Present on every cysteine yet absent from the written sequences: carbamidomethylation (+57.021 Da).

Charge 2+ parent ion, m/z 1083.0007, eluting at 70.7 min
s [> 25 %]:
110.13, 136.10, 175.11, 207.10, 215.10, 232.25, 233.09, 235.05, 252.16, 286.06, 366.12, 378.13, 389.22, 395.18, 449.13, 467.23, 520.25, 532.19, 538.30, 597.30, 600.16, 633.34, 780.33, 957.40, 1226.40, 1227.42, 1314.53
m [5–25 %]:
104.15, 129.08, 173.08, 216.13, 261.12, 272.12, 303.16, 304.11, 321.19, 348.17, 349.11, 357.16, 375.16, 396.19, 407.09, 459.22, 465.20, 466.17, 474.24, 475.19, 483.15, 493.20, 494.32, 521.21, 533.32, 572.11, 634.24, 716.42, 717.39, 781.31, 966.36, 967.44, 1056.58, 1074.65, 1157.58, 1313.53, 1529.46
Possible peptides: {"AYMTAVSQSPYWFTHYGR": 0.99}
Formula: C101H137N25O27S | Calculated mass: 2163.9836 Da | Precursor error: +1.5 ppm | Share of listed intensity explained: 52% | Backbone bonds with an ion: 13 of 17 | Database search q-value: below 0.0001 | Source protein: Uncharacterized protein (SPN3US_0013, G5DEA6)
Marked peaks:
* 235.05 = b2
* 207.10 = a2
* 110.13 = H immonium
* 136.10 = Y immonium
* 449.13 = b4-H2O
* 232.25 = y2
* 395.18 = y3
* 520.25 = b5-H2O
* 633.34 = y5
* 532.19 = y4
* 780.33 = y6
* 1226.40 = y9
* 366.12 = b3
* 215.10 = y2-NH3
* 175.11 = y1
* 378.13 = y3-NH3
* 538.30 = b5
* 467.23 = b4
* 966.36 = y7
* 348.17 = b3-H2O
* 1313.53 = y10
* 634.24 = y5 13C
* 781.31 = y6 13C
* 104.15 = M immonium
* 533.32 = y4 13C

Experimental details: The sample derives from Salmonella phage SPN3US. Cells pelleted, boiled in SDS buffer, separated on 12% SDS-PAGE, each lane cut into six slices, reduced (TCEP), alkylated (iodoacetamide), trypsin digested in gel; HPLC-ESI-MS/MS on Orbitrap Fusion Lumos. The sample: material: cells; medium: M9CA medium with glucose. Peptides were generated by digestion with trypsin. Data were collected on Orbitrap Fusion Lumos. Fragment tolerance: 0.5 m/z.